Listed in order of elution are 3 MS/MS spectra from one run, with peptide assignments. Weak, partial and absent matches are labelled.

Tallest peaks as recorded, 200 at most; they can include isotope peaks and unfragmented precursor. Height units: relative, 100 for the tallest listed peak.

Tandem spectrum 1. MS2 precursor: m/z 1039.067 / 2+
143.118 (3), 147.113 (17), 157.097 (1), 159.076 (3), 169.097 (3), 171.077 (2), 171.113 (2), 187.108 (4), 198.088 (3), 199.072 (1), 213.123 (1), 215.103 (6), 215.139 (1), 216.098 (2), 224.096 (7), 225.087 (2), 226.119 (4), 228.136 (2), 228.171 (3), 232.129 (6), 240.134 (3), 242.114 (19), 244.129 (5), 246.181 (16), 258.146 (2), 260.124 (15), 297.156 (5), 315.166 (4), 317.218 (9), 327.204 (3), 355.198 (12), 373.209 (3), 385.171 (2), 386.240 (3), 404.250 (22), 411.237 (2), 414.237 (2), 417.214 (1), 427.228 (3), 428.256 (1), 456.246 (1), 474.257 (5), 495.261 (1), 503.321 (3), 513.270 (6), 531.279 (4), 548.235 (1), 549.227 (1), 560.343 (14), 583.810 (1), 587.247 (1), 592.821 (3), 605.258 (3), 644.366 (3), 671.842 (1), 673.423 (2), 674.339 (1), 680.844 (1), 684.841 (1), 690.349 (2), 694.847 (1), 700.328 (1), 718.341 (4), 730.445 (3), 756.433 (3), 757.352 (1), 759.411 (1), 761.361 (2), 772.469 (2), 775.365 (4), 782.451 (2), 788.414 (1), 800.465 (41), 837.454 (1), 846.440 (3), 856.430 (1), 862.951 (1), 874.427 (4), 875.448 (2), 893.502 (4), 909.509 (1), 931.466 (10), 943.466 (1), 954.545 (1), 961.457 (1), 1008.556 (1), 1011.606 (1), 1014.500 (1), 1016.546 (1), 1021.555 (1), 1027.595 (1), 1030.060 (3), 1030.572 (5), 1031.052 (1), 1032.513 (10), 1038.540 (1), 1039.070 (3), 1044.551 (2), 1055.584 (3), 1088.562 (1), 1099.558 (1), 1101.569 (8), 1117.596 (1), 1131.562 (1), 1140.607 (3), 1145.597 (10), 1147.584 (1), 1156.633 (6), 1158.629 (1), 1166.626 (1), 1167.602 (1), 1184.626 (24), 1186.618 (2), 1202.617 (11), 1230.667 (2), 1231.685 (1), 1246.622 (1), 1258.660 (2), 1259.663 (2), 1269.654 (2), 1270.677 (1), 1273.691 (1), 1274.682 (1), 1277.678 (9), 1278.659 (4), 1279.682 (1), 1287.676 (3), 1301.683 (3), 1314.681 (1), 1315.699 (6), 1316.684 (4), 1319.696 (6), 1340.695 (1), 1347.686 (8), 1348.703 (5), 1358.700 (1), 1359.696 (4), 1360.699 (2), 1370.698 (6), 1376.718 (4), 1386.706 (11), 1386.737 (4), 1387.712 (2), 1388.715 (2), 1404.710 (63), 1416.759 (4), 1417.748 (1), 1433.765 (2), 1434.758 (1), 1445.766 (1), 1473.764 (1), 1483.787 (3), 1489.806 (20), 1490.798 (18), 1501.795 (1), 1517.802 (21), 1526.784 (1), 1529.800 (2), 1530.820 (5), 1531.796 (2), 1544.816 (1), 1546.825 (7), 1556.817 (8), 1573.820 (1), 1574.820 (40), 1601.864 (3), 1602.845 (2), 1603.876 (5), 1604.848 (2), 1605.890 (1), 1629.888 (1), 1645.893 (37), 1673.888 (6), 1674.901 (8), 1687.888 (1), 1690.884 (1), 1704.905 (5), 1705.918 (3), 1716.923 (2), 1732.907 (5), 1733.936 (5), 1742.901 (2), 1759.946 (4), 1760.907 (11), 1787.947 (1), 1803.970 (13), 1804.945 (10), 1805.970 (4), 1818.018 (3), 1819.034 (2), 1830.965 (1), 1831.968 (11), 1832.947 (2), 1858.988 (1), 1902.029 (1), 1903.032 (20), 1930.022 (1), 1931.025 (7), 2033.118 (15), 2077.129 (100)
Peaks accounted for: 147.113 y1+ +K, 246.181 y2+ +V, 317.218 y3+ +A, 404.250 y4+ +S, 503.321 y5+ +V, 560.343 y6+ +G, 673.423 y7+ +I, 730.445 y8+ +G, 893.502 y9+ +Y, 1277.678 y13+, 1433.765 y14+ +R, 1603.876 y16+ +GL, 1818.018 y18+ +LT, 909.509 y18++, 159.076 b1+ +[Carbamidomethyl]-T, 260.124 b2+ +T, 373.209 b3+ +L, 474.257 b4+ +T, 531.279 b5+ +G, 644.366 b6+ +L, 800.465 b7+ +R, 954.545 b9+ +PG, 1055.584 b10+ +T, 1184.626 b11+ +E, 592.821 b11++, 1347.686 b12+ +Y, 1404.710 b13+ +G, 1517.802 b14+ +I, 759.411 b14++, 1574.820 b15+ +G, 1673.888 b16+ +V, 837.454 b16++, 1760.907 b17+ +S, 1831.968 b18+ +A, 1931.025 b19+ +V, 228.171 y2-H2O+, 386.240 y4-H2O+, 1416.759 y14-NH3+, 1687.888 y17-NH3+, 1902.029 y19-NH3+, 242.114 b2-H2O+, 355.198 b3-H2O+, 456.246 b4-H2O+, 513.270 b5-H2O+, 782.451 b7-H2O+, 1166.626 b11-H2O+, 1167.602 b11-NH3+, 583.810 b11-H2O++, 1386.706 b13-H2O+, 1556.817 b15-H2O+, 1742.901 b17-H2O+, 232.129 a2+, 772.469 a7+, 1027.595 a10+, 1156.633 a11+, 1319.696 a12+, 1376.718 a13+, 1489.806 a14+, 1546.825 a15+, 1645.893 a16+, 1803.970 a18+, 1903.032 a19+, 1030.060 prec-H2O++, 1039.070 prec++, 2077.129 prec+, 143.118 int GL-CO, 157.097 int GV, 169.097 int VS-H2O, 171.113 int GL, 187.108 int VS, 215.139 int TL, 226.119 int GVS-H2O, 228.136 int GIG, 240.134 int VSA-H2O, 244.129 int GVS, 258.146 int VSA, 315.166 int GVSA, 327.204 int GIGV, 385.171 int PGTE, 548.235 int PGTEY, 605.258 int PGTEYG, 1387.712 b13-H2O+ isotope, 1388.715 b13-H2O+ 2nd isotope, 1434.758 y14+ isotope, 1490.798 a14+ isotope, 1674.901 b16+ isotope, 1819.034 y18+ isotope
Proposed sequence: [Carbamidomethyl]-TTLTGLRPGTEYGIGVSAVK [0.85]

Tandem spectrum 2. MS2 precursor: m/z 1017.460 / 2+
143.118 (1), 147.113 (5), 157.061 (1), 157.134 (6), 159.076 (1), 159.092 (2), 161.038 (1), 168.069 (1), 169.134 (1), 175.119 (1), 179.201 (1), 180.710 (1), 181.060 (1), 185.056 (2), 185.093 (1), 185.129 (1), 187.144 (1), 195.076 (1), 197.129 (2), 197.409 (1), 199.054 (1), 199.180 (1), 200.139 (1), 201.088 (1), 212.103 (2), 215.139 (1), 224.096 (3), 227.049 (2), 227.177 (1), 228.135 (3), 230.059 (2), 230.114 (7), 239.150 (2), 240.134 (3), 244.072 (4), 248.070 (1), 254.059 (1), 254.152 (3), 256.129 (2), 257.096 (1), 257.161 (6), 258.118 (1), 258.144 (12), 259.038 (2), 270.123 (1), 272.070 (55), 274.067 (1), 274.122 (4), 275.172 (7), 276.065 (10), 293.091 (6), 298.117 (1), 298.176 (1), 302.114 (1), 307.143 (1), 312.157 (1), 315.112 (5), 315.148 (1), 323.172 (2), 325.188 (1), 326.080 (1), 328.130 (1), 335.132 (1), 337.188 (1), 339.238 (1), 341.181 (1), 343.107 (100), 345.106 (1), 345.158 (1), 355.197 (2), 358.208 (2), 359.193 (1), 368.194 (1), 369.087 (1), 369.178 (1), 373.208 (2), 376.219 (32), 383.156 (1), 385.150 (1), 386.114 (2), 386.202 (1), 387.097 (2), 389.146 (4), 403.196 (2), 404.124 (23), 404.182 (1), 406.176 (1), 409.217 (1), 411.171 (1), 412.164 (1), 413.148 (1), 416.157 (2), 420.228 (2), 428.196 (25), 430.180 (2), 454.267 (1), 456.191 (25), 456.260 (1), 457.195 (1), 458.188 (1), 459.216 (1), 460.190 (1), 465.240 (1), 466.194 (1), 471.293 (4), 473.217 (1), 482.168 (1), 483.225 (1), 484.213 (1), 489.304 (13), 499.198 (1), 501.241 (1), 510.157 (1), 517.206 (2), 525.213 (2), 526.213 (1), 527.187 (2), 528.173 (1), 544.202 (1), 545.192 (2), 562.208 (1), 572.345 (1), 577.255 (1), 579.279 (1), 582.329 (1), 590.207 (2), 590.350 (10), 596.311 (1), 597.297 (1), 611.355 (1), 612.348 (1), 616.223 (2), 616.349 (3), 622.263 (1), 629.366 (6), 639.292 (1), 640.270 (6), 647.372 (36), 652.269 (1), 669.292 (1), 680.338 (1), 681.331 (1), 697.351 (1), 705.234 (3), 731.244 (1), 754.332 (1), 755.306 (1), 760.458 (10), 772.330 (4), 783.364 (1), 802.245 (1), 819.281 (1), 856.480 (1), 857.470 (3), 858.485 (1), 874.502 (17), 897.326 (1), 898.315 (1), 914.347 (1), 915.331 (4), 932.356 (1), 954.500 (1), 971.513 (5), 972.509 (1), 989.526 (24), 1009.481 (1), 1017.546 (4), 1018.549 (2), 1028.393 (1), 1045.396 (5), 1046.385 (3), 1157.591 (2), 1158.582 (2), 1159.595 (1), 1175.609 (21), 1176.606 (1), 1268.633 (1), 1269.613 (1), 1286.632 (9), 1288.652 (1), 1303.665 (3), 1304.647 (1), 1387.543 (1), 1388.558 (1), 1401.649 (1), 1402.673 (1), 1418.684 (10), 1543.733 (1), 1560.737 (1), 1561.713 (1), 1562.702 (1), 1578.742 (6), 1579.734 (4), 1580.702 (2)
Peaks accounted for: 147.113 y1+ +K, 275.172 y2+ +Q, 376.219 y3+ +T, 489.304 y4+ +L, 590.350 y5+ +T, 647.372 y6+ +G, 760.458 y7+ +L, 874.502 y8+ +N, 989.526 y9+ +D, 1175.609 y10+ +W, 1303.665 y11+ +Q, 1418.684 y12+ +D, 272.070 b2+ +C[Carbamidomethyl]Q[Ammonia-loss], 343.107 b3+ +A, 456.191 b4+ +I, 616.223 b5+ +C[Carbamidomethyl], 731.244 b6+ +D, 1045.396 b8+ +QW, 1387.543 b11+ +DNL, 257.161 y2-H2O+, 258.144 y2-NH3+, 358.208 y3-H2O+, 359.193 y3-NH3+, 471.293 y4-H2O+, 572.345 y5-H2O+, 629.366 y6-H2O+, 857.470 y8-NH3+, 971.513 y9-H2O+, 1157.591 y10-H2O+, 1158.582 y10-NH3+, 1286.632 y11-NH3+, 254.059 b2-H2O+, 326.080 b3-NH3+, 244.072 a2+, 315.112 a3+, 428.196 a4+, 157.134 int AI-CO, 159.076 int GT, 185.129 int AI, 187.144 int TL-CO, 197.129 int TL-H2O, 200.139 int NL-CO, 212.103 int TQ-H2O, 215.139 int TL, 228.135 int NL, 230.114 int TQ, 248.070 int C[Carbamidomethyl]D-CO, 274.122 int IC[Carbamidomethyl], 276.065 int C[Carbamidomethyl]D, 302.114 int WD, 315.148 int QW, 345.158 int AIC[Carbamidomethyl], 373.208 int GTLT, 386.202 int NLGT, 389.146 int IC[Carbamidomethyl]D, 404.124 int C[Carbamidomethyl]DQ, 416.157 int WDN, 517.206 int IC[Carbamidomethyl]DQ, 590.207 int C[Carbamidomethyl]DQW, 159.092 W immonium, 457.195 b4+ isotope, 972.509 y9-H2O+ isotope, 1159.595 y10-NH3+ isotope, 1176.606 y10+ isotope, 1388.558 b11+ isotope
Proposed sequence: C[Carbamidomethyl]Q[Ammonia-loss]AIC[Carbamidomethyl]DQWDNLGTLTQK [0.75]

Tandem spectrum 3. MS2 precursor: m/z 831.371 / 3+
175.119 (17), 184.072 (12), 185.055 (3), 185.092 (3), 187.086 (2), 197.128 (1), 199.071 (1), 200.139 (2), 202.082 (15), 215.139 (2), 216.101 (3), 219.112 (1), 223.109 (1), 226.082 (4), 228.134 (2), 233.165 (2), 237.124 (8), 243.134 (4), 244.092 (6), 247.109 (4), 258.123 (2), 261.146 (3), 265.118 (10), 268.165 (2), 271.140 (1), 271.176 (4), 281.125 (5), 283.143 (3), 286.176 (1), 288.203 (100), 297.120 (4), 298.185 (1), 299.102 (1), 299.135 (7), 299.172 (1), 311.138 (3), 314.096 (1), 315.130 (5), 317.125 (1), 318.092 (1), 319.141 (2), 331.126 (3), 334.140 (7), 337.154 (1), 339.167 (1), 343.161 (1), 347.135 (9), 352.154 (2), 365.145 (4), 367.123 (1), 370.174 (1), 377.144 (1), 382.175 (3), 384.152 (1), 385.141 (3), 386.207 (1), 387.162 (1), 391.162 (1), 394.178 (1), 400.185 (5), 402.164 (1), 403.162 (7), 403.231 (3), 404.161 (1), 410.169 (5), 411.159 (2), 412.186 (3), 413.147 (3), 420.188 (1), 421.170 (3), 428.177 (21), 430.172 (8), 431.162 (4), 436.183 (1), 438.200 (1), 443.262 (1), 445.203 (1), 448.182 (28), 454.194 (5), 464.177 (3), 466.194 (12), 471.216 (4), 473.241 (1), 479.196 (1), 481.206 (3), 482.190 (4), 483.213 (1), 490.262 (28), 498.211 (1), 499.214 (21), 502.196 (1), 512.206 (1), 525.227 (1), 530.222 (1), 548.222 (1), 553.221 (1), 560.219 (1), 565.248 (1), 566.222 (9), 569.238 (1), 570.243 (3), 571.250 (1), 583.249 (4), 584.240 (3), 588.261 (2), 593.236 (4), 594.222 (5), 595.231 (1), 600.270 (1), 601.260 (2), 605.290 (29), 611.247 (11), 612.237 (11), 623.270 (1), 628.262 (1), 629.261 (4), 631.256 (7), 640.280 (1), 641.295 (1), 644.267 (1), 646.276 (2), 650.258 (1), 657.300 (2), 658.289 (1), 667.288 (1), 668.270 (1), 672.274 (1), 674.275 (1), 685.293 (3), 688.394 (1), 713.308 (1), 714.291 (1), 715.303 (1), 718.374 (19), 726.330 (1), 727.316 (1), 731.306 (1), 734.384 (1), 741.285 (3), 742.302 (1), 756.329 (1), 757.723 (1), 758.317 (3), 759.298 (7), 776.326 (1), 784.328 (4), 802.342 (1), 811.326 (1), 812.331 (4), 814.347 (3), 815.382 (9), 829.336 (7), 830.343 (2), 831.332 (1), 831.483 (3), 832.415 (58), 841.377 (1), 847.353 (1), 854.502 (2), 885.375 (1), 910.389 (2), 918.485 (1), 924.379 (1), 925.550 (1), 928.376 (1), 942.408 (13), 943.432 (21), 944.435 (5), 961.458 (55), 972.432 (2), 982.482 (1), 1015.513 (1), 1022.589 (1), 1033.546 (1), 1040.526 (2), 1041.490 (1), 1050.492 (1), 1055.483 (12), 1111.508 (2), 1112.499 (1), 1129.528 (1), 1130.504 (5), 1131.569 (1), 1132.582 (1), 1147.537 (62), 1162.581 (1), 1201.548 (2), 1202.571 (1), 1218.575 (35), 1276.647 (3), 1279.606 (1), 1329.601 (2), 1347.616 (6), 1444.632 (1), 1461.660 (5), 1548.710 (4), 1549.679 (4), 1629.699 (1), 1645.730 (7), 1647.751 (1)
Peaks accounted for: 175.119 y1+ +R, 288.203 y2+ +I, 403.231 y3+ +D, 490.262 y4+ +S, 605.290 y5+ +D, 718.374 y6+ +L, 961.458 y8+ +EN, 1147.537 y9+ +W, 1218.575 y10+ +A, 1347.616 y11+ +E, 1461.660 y12+ +N, 202.082 b2+ +[Carbamidomethyl]-GS, 365.145 b3+ +Y, 466.194 b4+ +T, 629.261 b5+ +Y, 776.326 b6+ +F, 271.176 y2-NH3+, 386.207 y3-NH3+, 473.241 y4-NH3+, 237.124 y4-NH3++, 588.261 y5-NH3+, 815.382 y7-NH3+, 1129.528 y9-H2O+, 1130.504 y9-NH3+, 1201.548 y10-NH3+, 1329.601 y11-H2O+, 1444.632 y12-NH3+, 1055.483 y18-H2O++, 184.072 b2-H2O+, 347.135 b3-H2O+, 448.182 b4-H2O+, 611.247 b5-H2O+, 758.317 b6-H2O+, 337.154 a3+, 438.200 a4+, 601.260 a5+, 185.092 int PS, 200.139 int NL-CO, 219.112 int FA, 226.082 int NE-H2O, 228.134 int NL, 244.092 int NE, 247.109 int YT-H2O, 258.123 int AW, 265.118 int YT, 281.125 int PSN-H2O, 283.143 int YF-CO, 297.120 int NEA-H2O, 299.135 int PSN, 311.138 int YF, 315.130 int NEA, 318.092 int DSD, 331.126 int SNE, 343.161 int NLD, 370.174 int APSN, 382.175 int YFA, 394.178 int TYF-H2O, 402.164 int SNEA, 412.186 int TYF, 428.177 int PSNE, 430.172 int WEN, 499.214 int PSNEA, 685.293 int PSNEAW
Proposed sequence: [Carbamidomethyl]-GSYTYFAPSNEAWENLDSDIR [0.70]

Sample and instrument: The sample under study is from Mus musculus. The study asks whether intra-articular senolytic treatment (UBX0101, a p53/MDM2 interaction inhibitor) changes oxidative post-translational modifications (advanced glycation and lipoxidation end products) and protein abundance in knee joint cartilage of young and aged mice with surgically induced osteoarthritis. Young (10 week) and aged (19 month) male mice received anterior cruciate ligament transection and then vehicle or UBX0101 injections, and cartilage proteins were analysed by label-free proteomics. Recorded for this sample: strain: C57BL/6; material: knee joint cartilage; health: osteoarthritis (anterior cruciate ligament transection). Proteolysis: trypsin. The mass spectrometer was Q Exactive HF.